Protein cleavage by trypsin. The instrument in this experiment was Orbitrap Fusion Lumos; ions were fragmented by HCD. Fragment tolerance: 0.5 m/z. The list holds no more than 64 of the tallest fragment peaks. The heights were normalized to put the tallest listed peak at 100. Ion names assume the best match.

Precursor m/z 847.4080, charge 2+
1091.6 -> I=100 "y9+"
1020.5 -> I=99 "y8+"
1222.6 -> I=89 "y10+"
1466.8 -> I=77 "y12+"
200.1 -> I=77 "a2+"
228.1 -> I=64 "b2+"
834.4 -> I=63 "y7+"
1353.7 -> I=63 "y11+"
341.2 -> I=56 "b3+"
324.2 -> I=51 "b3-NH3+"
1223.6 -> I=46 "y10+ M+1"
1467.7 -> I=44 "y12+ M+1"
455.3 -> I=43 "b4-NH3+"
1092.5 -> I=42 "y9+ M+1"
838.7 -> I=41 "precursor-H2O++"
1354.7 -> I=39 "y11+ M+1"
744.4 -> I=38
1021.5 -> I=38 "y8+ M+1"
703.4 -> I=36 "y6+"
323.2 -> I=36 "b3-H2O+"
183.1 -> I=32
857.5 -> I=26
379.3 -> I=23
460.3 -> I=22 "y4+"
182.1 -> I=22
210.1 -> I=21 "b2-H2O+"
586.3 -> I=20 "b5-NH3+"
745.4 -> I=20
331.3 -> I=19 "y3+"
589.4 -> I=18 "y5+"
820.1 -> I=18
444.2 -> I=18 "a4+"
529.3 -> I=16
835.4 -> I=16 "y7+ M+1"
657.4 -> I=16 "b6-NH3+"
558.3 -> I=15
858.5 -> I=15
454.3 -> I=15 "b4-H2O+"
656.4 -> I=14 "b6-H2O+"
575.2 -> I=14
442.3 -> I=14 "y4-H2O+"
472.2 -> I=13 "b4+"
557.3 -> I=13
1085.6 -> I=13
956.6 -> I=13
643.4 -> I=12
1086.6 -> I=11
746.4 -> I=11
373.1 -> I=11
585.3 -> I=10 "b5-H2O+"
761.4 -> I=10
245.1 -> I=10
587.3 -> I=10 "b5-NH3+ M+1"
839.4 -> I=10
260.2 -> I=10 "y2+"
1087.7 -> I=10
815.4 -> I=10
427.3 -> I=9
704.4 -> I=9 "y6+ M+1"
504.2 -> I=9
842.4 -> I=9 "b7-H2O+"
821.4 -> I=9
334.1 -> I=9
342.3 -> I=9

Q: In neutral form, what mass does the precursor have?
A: Subtract 1.00728 from the m/z and multiply the result by 2: 1692.801 Da.

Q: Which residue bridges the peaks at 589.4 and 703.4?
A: Measured gap 114.0 versus residue mass 114.0: a match to asparagine (N).

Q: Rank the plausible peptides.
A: QVLMMAWMNEEALK
Confidence in the match: 0.99

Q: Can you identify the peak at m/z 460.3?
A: Ion y4+ is the peak at m/z 460.3: the last 4 residues (EALK), charge 1+.